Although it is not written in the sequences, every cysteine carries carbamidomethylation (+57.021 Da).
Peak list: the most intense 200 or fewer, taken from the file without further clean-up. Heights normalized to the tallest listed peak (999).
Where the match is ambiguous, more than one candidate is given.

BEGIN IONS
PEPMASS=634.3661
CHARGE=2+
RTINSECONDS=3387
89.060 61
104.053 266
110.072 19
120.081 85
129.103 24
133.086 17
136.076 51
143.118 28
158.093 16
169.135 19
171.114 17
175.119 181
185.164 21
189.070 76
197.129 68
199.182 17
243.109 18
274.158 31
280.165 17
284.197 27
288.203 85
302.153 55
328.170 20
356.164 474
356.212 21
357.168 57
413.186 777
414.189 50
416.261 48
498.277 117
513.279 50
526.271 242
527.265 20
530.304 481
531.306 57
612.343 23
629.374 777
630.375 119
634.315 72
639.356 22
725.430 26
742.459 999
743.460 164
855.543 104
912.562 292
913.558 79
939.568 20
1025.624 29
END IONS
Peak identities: 175.119 = y1 +R, 288.203 = y2 +L, 416.261 = y3 +Q, 530.304 = y4 +N, 629.374 = y5 +V, 742.459 = y6 +L, 855.543 = y7 +L, 912.562 = y8 +G, 356.164 = b3 +[-17.0265]-QIM, 413.186 = b4 +G, 526.271 = b5 +L, 639.356 = b6 +L, 158.093 = y1-NH3, 513.279 = y4-NH3, 612.343 = y5-NH3, 725.430 = y6-NH3, 197.129 = a2, 328.170 = a3, 498.277 = a5, 143.118 = int GL-CO, 171.114 = int GL, 189.070 = int MG, 243.109 = int NQ, 284.197 = int GLL, 302.153 = int IMG, 104.053 = imm(M), 357.168 = b3+i, 414.189 = b4+i, 531.306 = y4+i, 630.375 = y5+i, 743.460 = y6+i, 913.558 = y8+i
Best match: [-17.0265]-QIMGLLVNQLR (very high)
Modifications: cyclisation to pyroglutamate on the N-terminus | Matched intensity: 92% | Cleavages seen: 8 of 10 | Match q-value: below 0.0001 | Neutral mass: 1266.718 Da | Order taken from the database: Q1-M3

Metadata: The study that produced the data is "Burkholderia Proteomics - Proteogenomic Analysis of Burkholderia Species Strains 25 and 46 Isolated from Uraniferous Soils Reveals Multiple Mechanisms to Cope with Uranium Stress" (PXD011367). The sample analysed here came from Burkholderia sp. H5.7(2011). Experimental condition: strain: SRS-46; genome: SAMN08567954; material: cells; treatment: untreated (no uranium); dose: 0 µM uranium; time: 1 day; medium: 4 M medium with 0.04% yeast extract. Protease used: trypsin. Acquired on Q Exactive.